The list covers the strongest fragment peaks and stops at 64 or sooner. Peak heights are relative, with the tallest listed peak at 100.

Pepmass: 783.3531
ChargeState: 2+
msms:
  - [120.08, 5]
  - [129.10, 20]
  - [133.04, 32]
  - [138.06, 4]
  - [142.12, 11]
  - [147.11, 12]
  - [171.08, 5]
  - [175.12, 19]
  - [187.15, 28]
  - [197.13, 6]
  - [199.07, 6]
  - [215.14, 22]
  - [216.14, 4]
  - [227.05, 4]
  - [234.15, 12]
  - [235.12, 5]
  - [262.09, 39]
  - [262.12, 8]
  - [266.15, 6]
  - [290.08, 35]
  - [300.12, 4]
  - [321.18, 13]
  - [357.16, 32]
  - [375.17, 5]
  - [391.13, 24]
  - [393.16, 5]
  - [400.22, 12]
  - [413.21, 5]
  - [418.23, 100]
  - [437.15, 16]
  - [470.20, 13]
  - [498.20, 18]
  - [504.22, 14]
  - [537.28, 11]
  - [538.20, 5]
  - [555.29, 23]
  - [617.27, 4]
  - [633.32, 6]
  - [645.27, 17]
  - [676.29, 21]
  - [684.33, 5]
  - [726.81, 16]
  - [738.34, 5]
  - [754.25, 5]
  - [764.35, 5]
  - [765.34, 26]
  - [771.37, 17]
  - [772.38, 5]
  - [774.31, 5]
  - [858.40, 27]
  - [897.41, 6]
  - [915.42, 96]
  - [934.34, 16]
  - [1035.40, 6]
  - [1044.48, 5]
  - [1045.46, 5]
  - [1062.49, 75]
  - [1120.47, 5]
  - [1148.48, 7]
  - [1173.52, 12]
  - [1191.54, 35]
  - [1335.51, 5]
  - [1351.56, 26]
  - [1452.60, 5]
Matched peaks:
120.08 → imm(F)
129.10 → y1-H2O
133.04 → imm(C(cam))
147.11 → y1
187.15 → a2
197.13 → b2-H2O
215.14 → b2
216.14 → y2-H2O
234.15 → y2
235.12 → internal HP
262.09 → internal TC[Carbamidomethyl]
290.08 → internal C[Carbamidomethyl]E
321.18 → y3
357.16 → b3-H2O
375.17 → b3
391.13 → internal TC[Carbamidomethyl]E
400.22 → y4-H2O
418.23 → y4
437.15 → internal C[Carbamidomethyl]EF
504.22 → b4
537.28 → y5-H2O
538.20 → internal TC[Carbamidomethyl]EF
555.29 → y5
676.29 → y12²⁺
684.33 → y6
726.81 → y13²⁺
771.37 → y7
858.40 → y8
897.41 → y9-H2O
915.42 → y9
1044.48 → y10-H2O
1045.46 → y10-NH3
1062.49 → y10
1120.47 → a10
1148.48 → b10
1173.52 → y11-H2O
1191.54 → y11
1351.56 → y12
1452.60 → y13
ID: ITC[Carbamidomethyl]EFGSSEHPSSK (confidence 99%)
Theoretical neutral mass: 1564.6828 Da
Precursor mass error: +5.7 ppm
Explained intensity: 80%
Observed mass: 1564.692 Da
Residues whose order the peaks leave open: none

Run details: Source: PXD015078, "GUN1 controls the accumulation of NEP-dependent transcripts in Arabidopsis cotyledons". The sample comes from Arabidopsis thaliana. Sample conditions: strain: Col-0; genotype: wild type; material: seedlings (cotyledons); treatment: lincomycin; time: 6 days after sowing; extract: soluble protein fraction. Protease: trypsin. Data were collected on Q Exactive.